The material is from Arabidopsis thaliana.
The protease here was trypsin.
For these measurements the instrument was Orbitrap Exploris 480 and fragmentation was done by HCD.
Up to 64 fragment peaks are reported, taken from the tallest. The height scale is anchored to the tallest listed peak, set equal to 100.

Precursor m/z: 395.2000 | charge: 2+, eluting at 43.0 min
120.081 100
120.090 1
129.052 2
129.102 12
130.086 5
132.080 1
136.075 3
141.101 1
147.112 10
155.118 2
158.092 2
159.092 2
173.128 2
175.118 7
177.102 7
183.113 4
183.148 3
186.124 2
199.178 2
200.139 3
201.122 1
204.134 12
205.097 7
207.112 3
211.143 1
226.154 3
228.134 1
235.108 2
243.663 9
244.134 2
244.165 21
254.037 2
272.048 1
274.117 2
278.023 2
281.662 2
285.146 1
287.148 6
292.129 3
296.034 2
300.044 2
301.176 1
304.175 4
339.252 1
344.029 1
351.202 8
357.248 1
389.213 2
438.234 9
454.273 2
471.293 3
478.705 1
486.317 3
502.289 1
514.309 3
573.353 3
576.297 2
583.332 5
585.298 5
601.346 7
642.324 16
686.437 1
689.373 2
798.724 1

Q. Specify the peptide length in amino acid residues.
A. It contains 7 residues.

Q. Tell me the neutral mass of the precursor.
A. 788.385 Da [(m/z − 1.00728) × 2].

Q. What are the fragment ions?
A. 120.081 = imm F | 129.102 = y1-H2O | 130.086 = y1-NH3 | 147.112 = y1 | 177.102 = a2 | 186.124 = y2-H2O | 204.134 = y2 | 205.097 = b2 | 207.112 = int(FS-CO) | 235.108 = int(FS) | 274.117 = int(GFS-H2O) | 292.129 = int(GFS) | 351.202 = y3 | 438.234 = y4 | 585.298 = y5 | 642.324 = y6

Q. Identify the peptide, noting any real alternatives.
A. FGFSFGK
Certainty: near certain

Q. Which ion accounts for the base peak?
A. You are looking at imm F at m/z 120.081, which corresponds to the immonium ion of phenylalanine.

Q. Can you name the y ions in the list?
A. y1, y2, y3, y4, y5 and y6.